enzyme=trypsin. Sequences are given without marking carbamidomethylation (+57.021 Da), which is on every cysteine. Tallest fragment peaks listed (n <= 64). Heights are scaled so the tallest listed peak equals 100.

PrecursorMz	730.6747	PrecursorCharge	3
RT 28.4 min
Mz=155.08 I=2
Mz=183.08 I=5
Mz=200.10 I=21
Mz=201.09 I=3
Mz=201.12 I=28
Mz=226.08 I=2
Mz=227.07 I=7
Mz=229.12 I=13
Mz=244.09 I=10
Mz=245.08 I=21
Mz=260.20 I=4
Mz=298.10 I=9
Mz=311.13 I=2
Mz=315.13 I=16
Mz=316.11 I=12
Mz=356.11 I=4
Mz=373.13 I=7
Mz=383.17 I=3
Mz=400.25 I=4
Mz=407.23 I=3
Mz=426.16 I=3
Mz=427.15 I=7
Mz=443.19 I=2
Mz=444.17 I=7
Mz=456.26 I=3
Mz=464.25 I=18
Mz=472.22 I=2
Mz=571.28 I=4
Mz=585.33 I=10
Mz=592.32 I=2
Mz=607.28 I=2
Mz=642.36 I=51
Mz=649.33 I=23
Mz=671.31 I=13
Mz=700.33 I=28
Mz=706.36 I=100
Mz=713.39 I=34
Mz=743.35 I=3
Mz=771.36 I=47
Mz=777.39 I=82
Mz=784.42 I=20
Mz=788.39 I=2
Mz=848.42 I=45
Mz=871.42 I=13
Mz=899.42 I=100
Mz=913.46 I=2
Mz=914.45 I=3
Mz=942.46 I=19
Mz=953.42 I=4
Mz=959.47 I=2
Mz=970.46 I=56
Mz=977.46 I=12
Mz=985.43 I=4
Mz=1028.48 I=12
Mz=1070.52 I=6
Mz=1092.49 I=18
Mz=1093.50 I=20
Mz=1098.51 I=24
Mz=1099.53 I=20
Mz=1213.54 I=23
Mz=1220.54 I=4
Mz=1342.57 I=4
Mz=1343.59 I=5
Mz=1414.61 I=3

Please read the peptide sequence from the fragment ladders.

The precursor at m/z 730.6747 with charge 3+ has a neutral mass of 2189.002 Da.

Reading the y ions from the C-terminus, with water plus a proton (19.018) as the start:
y2 260.20: +241.18 = perhaps K + L/I (order unknown)
y3 407.23: +147.03 = M(+15.99)
y4 464.25: +57.02 = G
y5 592.32: +128.07 = Q
y6 649.33: +57.01 = G
y7 706.36: +57.03 = G
y8 777.39: +71.03 = A
y9 848.42: +71.03 = A
y10 977.46: +129.04 = E
y11 1092.49: +115.03 = D
y12 1220.54: +128.05 = Q
Delta mass, final y ion to intact peptide (MH+): 969.47 = an unassigned stretch

b ladder from the N-terminus, baseline proton = 1.007:
b2 229.12: +228.11 = perhaps D + L/I, or E + V, or M + P (order unknown)
b4 456.26: +227.14 = perhaps A + R, or L/I + N, or Q + V (order unknown)
b5 571.28: +115.02 = D
b6 700.33: +129.05 = E
b7 771.36: +71.03 = A
b8 899.42: +128.06 = Q
b9 970.46: +71.04 = A
b10 1098.51: +128.05 = Q
b11 1213.54: +115.03 = D
b12 1342.57: +129.03 = E

The steps fix {228.11}{227.14}DEAQAQDEAAGGQGM[+15.9949]{241.18}, where a mass stands for residues that they leave open.

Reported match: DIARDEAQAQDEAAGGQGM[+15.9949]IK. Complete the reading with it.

The gap of 228.11 is DI, calculated 228.111.
The gap of 227.14 is AR, calculated 227.138.
The gap of 241.18 is IK, calculated 241.179.
Total: 2189.002 Da calculated, 2189.002 Da from the precursor.

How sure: 99%
Peak annotations: 183.08 is internal EA-H2O | 200.10 is internal AQ | 201.09 is internal EA | 201.12 is a2 | 227.07 is internal DE-H2O | 229.12 is b2 | 244.09 is internal QD | 245.08 is internal DE | 260.20 is y2 | 298.10 is internal DEA-H2O | 315.13 is internal AQD | 316.11 is internal DEA | 373.13 is internal QDE | 400.25 is y4-CH4SO | 407.23 is y3 | 443.19 is internal QAQD | 444.17 is internal DEAQ | 456.26 is b4 | 464.25 is y4 | 571.28 is b5 | 585.33 is y6-CH4SO | 592.32 is y5 | 607.28 is b11(2+) | 642.36 is y7-CH4SO | 649.33 is y6 | 700.33 is b6 | 706.36 is y7 | 713.39 is y8-CH4SO | 771.36 is b7 | 777.39 is y8 | 784.42 is y9-CH4SO | 848.42 is y9 | 871.42 is a8 | 899.42 is b8 | 942.46 is a9 | 953.42 is b9-NH3 | 959.47 is y10-H2O | 970.46 is b9 | 977.46 is y10 | 1070.52 is a10 | 1092.49 is y11 | 1093.50 is y11+i | 1098.51 is b10 | 1213.54 is b11 | 1220.54 is y12 | 1342.57 is b12